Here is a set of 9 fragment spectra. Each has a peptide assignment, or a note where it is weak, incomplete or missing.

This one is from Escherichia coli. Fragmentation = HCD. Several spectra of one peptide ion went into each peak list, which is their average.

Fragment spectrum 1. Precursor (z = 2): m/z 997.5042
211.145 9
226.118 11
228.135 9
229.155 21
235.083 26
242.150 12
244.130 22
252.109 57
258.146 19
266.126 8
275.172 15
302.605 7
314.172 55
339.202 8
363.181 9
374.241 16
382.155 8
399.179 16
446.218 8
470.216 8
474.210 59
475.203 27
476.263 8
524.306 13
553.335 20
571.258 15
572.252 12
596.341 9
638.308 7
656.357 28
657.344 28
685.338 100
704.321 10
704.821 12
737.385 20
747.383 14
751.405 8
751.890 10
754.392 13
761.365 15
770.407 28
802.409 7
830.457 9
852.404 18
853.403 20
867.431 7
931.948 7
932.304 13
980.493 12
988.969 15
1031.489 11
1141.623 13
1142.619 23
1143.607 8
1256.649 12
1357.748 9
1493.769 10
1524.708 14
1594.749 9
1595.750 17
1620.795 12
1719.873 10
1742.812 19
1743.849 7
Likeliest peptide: LQMQHVDPSQEN(deam)IVVQK
How sure: confident, 99%
Mods: deamidation on N12
Peak labels:
242.150: b2+
258.146: y2-NH3+
275.172: y2+
374.241: y3+
638.308: b5+
704.821: b12++
737.385: b6+
747.383: y13++
761.365: b13++
802.409: y14-H2O++
830.457: y7+
852.404: b7+
931.948: y16-H2O++
988.969: parent-NH3++
1142.619: y10+
1143.607: y10+ M+1
1493.769: y13+
1620.795: b14+
1719.873: b15+

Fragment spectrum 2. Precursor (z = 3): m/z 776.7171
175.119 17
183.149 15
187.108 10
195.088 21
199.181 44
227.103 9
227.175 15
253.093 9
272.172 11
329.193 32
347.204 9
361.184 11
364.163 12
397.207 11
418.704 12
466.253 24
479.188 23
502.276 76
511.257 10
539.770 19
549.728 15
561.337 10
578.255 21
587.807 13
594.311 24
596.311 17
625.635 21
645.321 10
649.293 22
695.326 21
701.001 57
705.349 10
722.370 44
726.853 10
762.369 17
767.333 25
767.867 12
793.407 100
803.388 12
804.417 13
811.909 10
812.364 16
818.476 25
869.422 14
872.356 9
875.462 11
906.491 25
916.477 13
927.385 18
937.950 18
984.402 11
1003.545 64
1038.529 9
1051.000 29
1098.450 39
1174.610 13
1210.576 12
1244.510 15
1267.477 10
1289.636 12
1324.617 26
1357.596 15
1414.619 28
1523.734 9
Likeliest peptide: LLPEHDVAYDGN(deam)PLAQQHGPR
How sure: confident, 99%
Mods: deamidation on N12
Peak labels:
175.119: y1+
195.088: int HG
199.181: a2+
227.103: int PE
227.175: b2+
253.093: int HD
272.172: y2+
329.193: y3+
364.163: int PEH
397.207: y7++
466.253: y4+
479.188: int PEHD
502.276: y9++
578.255: int PEHDV
594.311: y5+
649.293: int PEHDVA
722.370: y6+
793.407: y7+
803.388: y15-H2O++
875.462: b8+
906.491: y8+
1003.545: y9+
1038.529: b9+
1210.576: b11+

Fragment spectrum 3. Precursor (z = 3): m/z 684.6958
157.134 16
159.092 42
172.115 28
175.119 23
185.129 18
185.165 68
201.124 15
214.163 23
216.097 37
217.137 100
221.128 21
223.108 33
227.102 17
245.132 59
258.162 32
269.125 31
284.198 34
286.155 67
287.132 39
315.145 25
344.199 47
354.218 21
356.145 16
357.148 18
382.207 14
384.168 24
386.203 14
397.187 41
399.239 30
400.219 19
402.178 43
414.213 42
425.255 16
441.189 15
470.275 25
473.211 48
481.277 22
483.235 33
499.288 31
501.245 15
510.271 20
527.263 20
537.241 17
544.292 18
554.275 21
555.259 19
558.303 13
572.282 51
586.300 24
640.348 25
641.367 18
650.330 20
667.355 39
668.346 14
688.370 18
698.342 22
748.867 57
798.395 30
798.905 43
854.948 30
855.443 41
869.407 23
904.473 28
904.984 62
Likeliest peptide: MIVLVTGATAGFGEC(cam)ITRR
How sure: probable, 90%
Mods: carbamidomethylation on C15
Peak labels:
175.119: y1+
217.137: a2+
245.132: b2+
344.199: b3+
698.342: y13++
748.867: y14++
798.395: y15++
798.905: y15++ M+1
854.948: y16++
855.443: y16++ M+1
904.473: y17++

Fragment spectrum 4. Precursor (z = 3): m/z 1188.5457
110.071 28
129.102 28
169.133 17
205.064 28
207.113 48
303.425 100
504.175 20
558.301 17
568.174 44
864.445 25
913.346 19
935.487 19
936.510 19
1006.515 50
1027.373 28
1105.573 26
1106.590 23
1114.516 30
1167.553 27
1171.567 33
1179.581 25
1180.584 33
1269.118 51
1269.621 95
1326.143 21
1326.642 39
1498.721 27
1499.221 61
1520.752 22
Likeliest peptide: M(ox)GTM(ox)DPTFNPVITDDSAAFSEQAVAAMEKELSK
How sure: probable, 90%
Mods: oxidation on M1 and oxidation on M4
Peak labels:
129.102: y1-H2O+
205.064: b2+
504.175: b5-CH4SO+
568.174: b5+
864.445: y7+
913.346: b8+
935.487: y8+
1006.515: y9+
1027.373: b9+
1105.573: y10+
1106.590: y10+ M+1
1114.516: y21++
1269.118: y24++
1269.621: y24++ M+1
1326.143: y25++
1326.642: y25++ M+1
1498.721: y28++
1499.221: y28++ M+1
1520.752: y14+

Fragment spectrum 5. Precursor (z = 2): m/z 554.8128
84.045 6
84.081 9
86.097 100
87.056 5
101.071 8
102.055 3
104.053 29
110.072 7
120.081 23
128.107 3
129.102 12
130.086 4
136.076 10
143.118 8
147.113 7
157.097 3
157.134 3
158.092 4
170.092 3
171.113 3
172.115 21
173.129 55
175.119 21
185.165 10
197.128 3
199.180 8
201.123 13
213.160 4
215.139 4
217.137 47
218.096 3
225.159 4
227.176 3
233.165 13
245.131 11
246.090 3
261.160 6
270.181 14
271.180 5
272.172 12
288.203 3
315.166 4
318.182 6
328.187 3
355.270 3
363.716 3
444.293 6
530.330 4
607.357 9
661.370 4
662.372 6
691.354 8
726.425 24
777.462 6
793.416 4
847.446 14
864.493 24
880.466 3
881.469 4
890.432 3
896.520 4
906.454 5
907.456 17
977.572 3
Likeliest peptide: MLSGLYGVLR
How sure: confident, 99%
Mods: none
Peak labels:
86.097: L/I immonium
104.053: M immonium
129.102: int GV-CO
136.076: Y immonium
143.118: int GL-CO
157.097: int GV
158.092: y1-NH3+
171.113: int GL
173.129: int LS-CO
175.119: y1+
185.165: int VL-CO
201.123: int LS
213.160: int VL
217.137: a2+
245.131: b2+
270.181: int GVL
271.180: y2-NH3+
288.203: y2+
444.293: y4+
607.357: y5+
777.462: y7+
864.493: y8+
977.572: y9+

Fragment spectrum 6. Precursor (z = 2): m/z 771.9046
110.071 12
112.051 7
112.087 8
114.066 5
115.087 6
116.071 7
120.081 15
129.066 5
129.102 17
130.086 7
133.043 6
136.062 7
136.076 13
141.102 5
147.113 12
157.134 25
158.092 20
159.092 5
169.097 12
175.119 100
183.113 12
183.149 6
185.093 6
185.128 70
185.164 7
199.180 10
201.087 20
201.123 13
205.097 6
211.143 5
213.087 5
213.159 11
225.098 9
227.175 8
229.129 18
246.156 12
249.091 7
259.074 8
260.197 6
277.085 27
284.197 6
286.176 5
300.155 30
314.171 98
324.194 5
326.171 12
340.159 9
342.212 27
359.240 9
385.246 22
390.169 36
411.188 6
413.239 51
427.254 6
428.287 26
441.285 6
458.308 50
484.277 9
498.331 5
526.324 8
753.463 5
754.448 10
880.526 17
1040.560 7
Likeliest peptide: M(ox)ELLC(cam)PAGNLPALK
How sure: probable, 90%
Mods: oxidation on M1 and carbamidomethylation on C5
Peak labels:
129.102: y1-H2O+
130.086: y1-NH3+
133.043: C(cam) immonium
147.113: y1+
213.087: b2-CH4SO+
249.091: a2+
259.074: b2-H2O+
260.197: y2+
277.085: b2+
326.171: b3-CH4SO+
390.169: b3+
428.287: y4+
880.526: y9+
1040.560: y10+

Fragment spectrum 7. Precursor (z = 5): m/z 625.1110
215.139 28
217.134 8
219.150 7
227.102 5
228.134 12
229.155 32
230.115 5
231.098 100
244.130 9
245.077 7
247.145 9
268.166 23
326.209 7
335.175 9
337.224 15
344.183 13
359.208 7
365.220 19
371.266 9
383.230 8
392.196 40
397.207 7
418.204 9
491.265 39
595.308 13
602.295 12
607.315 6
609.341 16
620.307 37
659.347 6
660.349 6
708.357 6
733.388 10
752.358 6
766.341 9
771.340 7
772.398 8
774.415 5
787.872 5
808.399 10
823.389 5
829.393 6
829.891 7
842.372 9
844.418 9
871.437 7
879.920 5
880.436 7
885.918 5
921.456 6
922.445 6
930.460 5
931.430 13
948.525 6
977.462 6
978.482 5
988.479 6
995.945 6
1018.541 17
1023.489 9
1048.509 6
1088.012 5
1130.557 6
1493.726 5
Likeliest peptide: LTAITDWTAENVHHAIQATADELEVGMGK
How sure: probable, 90%
Mods: none
Peak labels:
215.139: b2+
244.130: int ATA
268.166: b3-H2O+
335.175: y3+
392.196: y4+
491.265: y5+
602.295: y6-H2O+
620.307: y6+
733.388: y7+
844.418: y8-H2O+
977.462: y9+
978.482: b18-NH3++
1130.557: b21++

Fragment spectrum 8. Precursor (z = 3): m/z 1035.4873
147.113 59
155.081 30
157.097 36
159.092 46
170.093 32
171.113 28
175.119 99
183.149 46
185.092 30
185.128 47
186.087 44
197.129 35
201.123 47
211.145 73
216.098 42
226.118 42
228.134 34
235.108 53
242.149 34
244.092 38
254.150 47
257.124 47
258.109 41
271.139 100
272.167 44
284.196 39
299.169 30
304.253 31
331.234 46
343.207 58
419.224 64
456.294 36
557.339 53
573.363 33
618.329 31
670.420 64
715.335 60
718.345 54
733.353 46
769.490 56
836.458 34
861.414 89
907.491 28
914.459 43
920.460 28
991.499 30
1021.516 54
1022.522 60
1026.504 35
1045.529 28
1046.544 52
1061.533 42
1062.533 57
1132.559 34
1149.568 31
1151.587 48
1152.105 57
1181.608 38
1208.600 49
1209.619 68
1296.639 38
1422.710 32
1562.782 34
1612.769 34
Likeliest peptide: MEPELVC(cam)DSDDLDALM(ox)DADALVITLPAR
How sure: possible, 60%
Next best: M(ox)EPELVC(cam)DSDDLDALMDADALVITLPAR (unlikely, 30%)
The peaks do not settle the modification site.
Peak labels, assuming the first:
175.119: y1+
343.207: y3+
456.294: y4+
557.339: y5+
670.420: y6+
769.490: y7+
907.491: y17++
1022.522: y19++
1422.710: y26++

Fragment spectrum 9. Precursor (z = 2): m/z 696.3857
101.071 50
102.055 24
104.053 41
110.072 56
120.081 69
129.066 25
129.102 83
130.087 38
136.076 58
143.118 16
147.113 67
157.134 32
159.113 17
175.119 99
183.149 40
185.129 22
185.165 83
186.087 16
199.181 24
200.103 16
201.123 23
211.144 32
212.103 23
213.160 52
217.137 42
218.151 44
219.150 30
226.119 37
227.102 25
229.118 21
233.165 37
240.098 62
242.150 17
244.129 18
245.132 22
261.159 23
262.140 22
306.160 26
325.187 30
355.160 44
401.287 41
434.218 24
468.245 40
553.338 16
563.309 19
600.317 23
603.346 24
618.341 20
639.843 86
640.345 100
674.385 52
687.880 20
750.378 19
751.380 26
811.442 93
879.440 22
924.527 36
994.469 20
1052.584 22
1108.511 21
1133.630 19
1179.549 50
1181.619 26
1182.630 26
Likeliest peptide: LPEQLHASDLLR
How sure: confident, 99%
Mods: none
Peak labels:
101.071: Q immonium
102.055: E immonium
110.072: H immonium
175.119: y1+
183.149: a2+
211.144: b2+
355.160: int PEQ
401.287: y3+
468.245: b4+
603.346: y5+
639.843: y11++
640.345: y11++ M+1
674.385: y6+
811.442: y7+
924.527: y8+
1052.584: y9+
1181.619: y10+
1182.630: y10+ M+1